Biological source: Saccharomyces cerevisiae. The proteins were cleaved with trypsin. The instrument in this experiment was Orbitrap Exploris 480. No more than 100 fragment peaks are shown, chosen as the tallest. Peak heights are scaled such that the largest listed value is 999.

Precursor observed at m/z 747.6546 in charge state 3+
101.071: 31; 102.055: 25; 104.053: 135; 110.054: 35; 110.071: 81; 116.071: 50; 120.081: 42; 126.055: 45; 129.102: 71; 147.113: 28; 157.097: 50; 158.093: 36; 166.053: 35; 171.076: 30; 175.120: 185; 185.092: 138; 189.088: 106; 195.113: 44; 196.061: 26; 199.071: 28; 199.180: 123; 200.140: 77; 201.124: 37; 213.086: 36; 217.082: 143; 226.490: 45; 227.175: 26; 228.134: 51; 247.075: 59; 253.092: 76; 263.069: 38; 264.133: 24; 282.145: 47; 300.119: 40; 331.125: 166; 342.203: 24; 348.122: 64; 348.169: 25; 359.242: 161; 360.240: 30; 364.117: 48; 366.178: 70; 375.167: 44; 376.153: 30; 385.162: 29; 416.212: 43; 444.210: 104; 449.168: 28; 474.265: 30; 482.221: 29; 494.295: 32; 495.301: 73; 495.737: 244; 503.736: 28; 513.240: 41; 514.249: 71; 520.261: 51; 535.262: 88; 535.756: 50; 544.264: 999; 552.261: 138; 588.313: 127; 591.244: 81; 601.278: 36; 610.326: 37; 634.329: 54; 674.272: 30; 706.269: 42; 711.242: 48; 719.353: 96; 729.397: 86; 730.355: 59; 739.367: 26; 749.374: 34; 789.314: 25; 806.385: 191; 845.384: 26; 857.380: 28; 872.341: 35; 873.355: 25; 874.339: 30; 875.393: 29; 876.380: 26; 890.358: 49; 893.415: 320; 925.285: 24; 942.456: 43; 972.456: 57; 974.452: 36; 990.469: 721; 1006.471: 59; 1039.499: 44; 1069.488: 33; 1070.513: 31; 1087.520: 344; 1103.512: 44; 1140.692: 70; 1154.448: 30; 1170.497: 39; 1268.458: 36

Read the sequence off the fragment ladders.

With m/z 747.6546 and charge 3+, the precursor has a neutral mass of 2239.942 Da.

The y-ion series, read from the C-terminus, with a start of 19.018 (water plus a proton):
y1 175.120: +156.102 = R
y3 359.242: +184.122 = perhaps A + L/I (order unknown)
y4 474.265: +115.023 = D
y5 588.313: +114.048 = N
y6 719.353: +131.040 = M
y7 806.385: +87.032 = S
y8 893.415: +87.030 = S
y9 990.469: +97.054 = P
y10 1087.520: +97.051 = P
Interval from the last y ion to the full peptide (MH+): 1153.43 = an unresolved gap

Beginning at a proton (1.007), read the b ions from the N-terminus:
b2 217.082: +216.075 = perhaps D + T, or E + S (order unknown)
b3 331.125: +114.043 = N
b4 444.210: +113.085 = L/I
b5 591.244: +147.034 = M(+15.99)
b6 706.269: +115.025 = D
b(n) 1154.448: +448.179 = an unresolved gap

Reading, N- to C-terminus: <216.075>NLM[Oxidation]D<448.179>PPSSMND<184.122>R (unresolved stretches are given as masses). Any L could be I.

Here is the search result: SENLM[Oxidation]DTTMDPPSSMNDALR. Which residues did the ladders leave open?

Gap 216.075 -> SE (216.075)
Gap 448.179 -> TTMD (448.163)
Gap 184.122 -> AL (184.121)
Its calculated mass is 2239.940 Da, and the precursor gives 2239.942.

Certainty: 0.99
Peak annotations: 102.055 -> immonium E, 104.053 -> immonium M, 157.097 -> internal-PS-CO, 158.093 -> y1-NH3, 175.120 -> y1, 185.092 -> internal-PS, 189.088 -> a2, 195.113 -> internal-PP, 199.071 -> b2-H2O, 200.140 -> internal-NL-CO, 213.086 -> internal-DP, 217.082 -> b2, 228.134 -> internal-NL, 247.075 -> internal-MD, 263.069 -> internal-M[Oxidation]D, 264.133 -> internal-PPS-H2O, 282.145 -> internal-PPS, 331.125 -> b3, 348.122 -> internal-TMD, 359.242 -> y3, 364.117 -> internal-M[Oxidation]DT, 376.153 -> internal-LM[Oxidation]D, 416.212 -> a4, 444.210 -> b4, 449.168 -> internal-DTTM, 474.265 -> y4, 495.737 -> y9 2+, 535.262 -> y10-H2O 2+, 535.756 -> y10-NH3 2+, 544.264 -> y10 2+, 588.313 -> y5, 591.244 -> b5, 706.269 -> b6, 719.353 -> y6, 789.314 -> b7-H2O, 806.385 -> y7, 876.380 -> y8-NH3, 890.358 -> b8-H2O, 893.415 -> y8, 972.456 -> y9-H2O, 990.469 -> y9, 1087.520 -> y10, 1154.448 -> b10